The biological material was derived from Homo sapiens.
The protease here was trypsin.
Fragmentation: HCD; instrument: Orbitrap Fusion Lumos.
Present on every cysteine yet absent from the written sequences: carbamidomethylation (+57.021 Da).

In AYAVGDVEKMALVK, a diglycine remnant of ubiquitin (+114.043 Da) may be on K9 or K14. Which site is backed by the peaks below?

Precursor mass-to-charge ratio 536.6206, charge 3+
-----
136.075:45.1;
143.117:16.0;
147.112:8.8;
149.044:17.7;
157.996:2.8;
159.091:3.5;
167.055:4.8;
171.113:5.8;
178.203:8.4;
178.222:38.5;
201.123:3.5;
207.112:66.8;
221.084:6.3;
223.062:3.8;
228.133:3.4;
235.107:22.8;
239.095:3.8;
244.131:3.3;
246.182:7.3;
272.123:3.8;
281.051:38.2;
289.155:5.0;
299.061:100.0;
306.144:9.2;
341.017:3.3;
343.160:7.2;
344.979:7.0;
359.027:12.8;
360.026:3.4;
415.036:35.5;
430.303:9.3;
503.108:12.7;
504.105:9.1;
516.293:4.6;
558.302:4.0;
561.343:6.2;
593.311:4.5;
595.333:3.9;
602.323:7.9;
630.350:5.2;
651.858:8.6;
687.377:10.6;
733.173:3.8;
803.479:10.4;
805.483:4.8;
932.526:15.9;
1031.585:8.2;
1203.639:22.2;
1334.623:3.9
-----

The modification is assigned to K9: AYAVGDVEK[GG]MALVK. A modification at K9 accounts for y(1) at 147.112, y(2) at 246.182 and y(4) at 430.303, whereas one at K14 does not.

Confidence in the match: 0.99
Fragment ions: 136.075 is imm. Y; 143.117 is int AV-28; 147.112 is y(1); 171.113 is int AV; 207.112 is a(2); 228.133 is int AVG; 235.107 is b(2); 246.182 is y(2); 272.123 is int VGD; 306.144 is b(3); 343.160 is int AVGD; 430.303 is y(4); 516.293 is y(8)^2+; 558.302 is int K[GG]MAL; 561.343 is y(5); 593.311 is y(10)-18^2+; 602.323 is y(10)^2+; 651.858 is y(11)^2+; 687.377 is y(12)^2+; 803.479 is y(6); 932.526 is y(7); 1031.585 is y(8); 1203.639 is y(10)